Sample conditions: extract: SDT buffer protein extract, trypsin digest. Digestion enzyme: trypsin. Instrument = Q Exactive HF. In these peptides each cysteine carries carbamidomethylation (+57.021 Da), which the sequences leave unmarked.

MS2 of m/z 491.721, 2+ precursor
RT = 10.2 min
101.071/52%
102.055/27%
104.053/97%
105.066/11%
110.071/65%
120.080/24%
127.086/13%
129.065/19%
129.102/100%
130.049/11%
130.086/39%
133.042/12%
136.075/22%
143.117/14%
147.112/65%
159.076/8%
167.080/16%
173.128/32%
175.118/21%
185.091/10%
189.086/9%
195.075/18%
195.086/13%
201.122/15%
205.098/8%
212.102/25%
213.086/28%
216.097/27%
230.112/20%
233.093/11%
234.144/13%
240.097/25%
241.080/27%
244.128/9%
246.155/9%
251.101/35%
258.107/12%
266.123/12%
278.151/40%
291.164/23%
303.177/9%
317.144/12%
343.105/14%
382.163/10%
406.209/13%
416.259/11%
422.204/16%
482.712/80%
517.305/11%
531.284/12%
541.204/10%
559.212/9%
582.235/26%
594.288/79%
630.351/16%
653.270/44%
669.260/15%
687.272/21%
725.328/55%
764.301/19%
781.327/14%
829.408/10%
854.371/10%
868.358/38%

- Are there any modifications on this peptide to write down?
  Modifications to report: none.

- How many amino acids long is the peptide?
  8 amino acid residues.

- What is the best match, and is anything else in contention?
  QEMTSQMK, probability 99%

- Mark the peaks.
  101.071 -> a1, 102.055 -> Imm-E, 104.053 -> Imm-M, 129.102 -> y1-H2O, 130.086 -> y1-NH3, 147.112 -> y1, 189.086 -> internal TS, 205.098 -> internal MT-CO, 216.097 -> internal SQ, 230.112 -> a2, 233.093 -> internal MT, 240.097 -> b2-H2O, 241.080 -> b2-NH3, 258.107 -> b2, 278.151 -> y2, 317.144 -> internal TSQ, 406.209 -> y3, 482.712 -> prec-H2O^2+, 559.212 -> b5-H2O, 594.288 -> y5, 687.272 -> b6-H2O, 725.328 -> y6, 854.371 -> y7

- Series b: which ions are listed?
  b2.

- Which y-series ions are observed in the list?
  y1, y2, y3, y5, y6 and y7.